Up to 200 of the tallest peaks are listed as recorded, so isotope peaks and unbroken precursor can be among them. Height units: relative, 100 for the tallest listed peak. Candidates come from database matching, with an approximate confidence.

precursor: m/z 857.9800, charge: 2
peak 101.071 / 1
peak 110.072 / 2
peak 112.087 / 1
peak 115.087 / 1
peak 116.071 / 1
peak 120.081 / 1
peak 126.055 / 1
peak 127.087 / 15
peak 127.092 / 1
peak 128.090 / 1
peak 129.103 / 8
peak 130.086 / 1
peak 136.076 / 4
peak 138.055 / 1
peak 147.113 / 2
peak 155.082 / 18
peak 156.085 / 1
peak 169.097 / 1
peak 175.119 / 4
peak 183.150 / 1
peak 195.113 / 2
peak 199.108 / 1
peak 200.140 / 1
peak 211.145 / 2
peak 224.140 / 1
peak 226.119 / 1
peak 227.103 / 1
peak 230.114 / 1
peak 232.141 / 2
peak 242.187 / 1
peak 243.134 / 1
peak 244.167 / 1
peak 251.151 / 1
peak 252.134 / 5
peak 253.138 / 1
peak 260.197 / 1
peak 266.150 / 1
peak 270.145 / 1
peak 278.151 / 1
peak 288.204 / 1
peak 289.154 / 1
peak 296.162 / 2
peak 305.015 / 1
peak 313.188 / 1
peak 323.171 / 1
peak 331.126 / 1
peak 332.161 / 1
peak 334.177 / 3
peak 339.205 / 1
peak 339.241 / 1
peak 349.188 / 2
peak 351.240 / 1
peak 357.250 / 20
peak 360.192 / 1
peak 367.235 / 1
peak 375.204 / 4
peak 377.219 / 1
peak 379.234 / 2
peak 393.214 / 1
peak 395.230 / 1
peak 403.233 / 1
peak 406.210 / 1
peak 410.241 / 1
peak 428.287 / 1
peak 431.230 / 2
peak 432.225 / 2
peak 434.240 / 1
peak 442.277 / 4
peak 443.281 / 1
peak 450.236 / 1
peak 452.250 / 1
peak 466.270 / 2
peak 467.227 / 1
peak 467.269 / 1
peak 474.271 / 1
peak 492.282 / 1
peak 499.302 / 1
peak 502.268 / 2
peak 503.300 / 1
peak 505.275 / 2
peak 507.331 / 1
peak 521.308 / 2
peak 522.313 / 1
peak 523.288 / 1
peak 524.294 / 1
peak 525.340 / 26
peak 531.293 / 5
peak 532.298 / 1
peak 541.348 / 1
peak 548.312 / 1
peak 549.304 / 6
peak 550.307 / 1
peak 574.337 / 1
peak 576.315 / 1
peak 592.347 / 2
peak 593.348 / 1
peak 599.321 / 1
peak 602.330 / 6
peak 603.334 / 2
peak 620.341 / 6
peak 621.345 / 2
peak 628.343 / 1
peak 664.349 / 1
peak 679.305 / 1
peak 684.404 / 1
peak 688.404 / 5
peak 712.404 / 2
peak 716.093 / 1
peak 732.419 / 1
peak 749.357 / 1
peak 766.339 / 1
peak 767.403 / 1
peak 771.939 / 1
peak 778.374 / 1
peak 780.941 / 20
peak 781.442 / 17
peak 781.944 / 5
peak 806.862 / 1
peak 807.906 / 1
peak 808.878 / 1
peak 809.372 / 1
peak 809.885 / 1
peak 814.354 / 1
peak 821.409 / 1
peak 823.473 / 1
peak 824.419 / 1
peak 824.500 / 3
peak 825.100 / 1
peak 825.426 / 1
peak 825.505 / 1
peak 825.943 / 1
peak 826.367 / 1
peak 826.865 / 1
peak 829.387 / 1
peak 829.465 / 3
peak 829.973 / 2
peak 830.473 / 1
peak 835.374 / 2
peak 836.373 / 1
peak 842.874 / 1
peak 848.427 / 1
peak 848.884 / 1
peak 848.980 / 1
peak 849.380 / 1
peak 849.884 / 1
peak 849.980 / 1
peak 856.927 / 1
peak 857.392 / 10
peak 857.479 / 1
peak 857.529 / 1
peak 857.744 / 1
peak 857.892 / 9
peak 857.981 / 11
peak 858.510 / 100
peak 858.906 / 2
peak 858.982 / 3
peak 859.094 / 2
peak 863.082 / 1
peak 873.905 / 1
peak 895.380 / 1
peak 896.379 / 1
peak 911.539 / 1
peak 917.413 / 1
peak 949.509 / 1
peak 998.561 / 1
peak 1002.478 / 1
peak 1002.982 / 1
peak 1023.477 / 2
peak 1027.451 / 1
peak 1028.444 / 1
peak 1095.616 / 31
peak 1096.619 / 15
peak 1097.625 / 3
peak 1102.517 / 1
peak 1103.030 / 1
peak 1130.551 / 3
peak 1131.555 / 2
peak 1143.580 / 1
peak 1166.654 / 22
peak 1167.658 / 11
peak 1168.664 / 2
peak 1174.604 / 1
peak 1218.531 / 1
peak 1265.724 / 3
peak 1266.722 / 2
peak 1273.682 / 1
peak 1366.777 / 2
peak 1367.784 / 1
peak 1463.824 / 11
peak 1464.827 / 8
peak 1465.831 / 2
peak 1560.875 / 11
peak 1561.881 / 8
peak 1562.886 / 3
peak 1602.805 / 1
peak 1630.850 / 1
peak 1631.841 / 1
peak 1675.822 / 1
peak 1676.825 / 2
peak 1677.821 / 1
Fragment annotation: 175.119 y1; 442.277 y4; 541.348 y5; 824.500 y8; 911.539 y9; 998.561 y10; 1095.616 y11; 548.312 y11^2+; 1166.654 y12; 1265.724 y13; 1366.777 y14; 1463.824 y15; 732.419 y15^2+; 1560.875 y16; 780.941 y16^2+; 829.465 y17^2+; 155.082 b2; 252.134 b3; 349.188 b4; 450.236 b5; 549.304 b6; 620.341 b7; 1174.604 b13; 1273.682 b14; 771.939 y16-H2O^2+; 432.225 b5-H2O; 531.293 b6-H2O; 602.330 b7-H2O; 127.087 a2; 224.140 a3; 521.308 a6; 592.347 a7; 848.980 parent-H2O^2+; 857.981 parent^2+; 169.097 int AP; 195.113 int PP; 199.108 int PT; 278.151 int PPT-H2O; 296.162 int PPT; 367.235 int VPVA; 393.214 int PPPT; 395.230 int PPTV; 466.270 int PPTVA; 492.282 int PPPTV; 112.087 Imm-R-NH3; 128.090 a2 iso1; 156.085 b2 iso1; 253.138 b3 iso1; 443.281 y4 iso1; 467.269 int PPTVA iso1; 522.313 a6 iso1; 532.298 b6-H2O iso1; 550.307 b6 iso1; 593.348 a7 iso1; 603.334 b7-H2O iso1; 621.345 b7 iso1; 781.442 y16^2+ iso1; 781.944 y16^2+ iso2; 825.505 y8 iso1; 829.973 y17^2+ iso1; 830.473 y17^2+ iso2; 1096.619 y11 iso1; 1097.625 y11 iso2; 1167.658 y12 iso1; 1168.664 y12 iso2; 1266.722 y13 iso1; 1367.784 y14 iso1; 1464.827 y15 iso1; 1465.831 y15 iso2; 1561.881 y16 iso1; 1562.886 y16 iso2
Peptide call: GPPPTVAPSSPSVVPVAR
ID confidence: 99%
Alternatives: -
Chemical formula: C77H127N21O23
Calculated mass: 1713.9414 Da
Mass error: +2.4 ppm
Protein: TBC1 domain family member 2B (TBC1D2B, Q9UPU7)
Location: 464-481
Order not shown by the fragments: P11-V13, P15-A17
Likely interfering peptide: IKETVKEFYGENIKESPDYER (3+), giving 242.187 b2; 467.227 y3; 679.305 y5; 766.339 y6; 895.380 y7; 1023.477 y8

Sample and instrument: The analysed material came from Homo sapiens. Recorded for this sample: material: bladder tissue; method: LC-MS/MS, Q Exactive HF. Ions fragmented via HCD.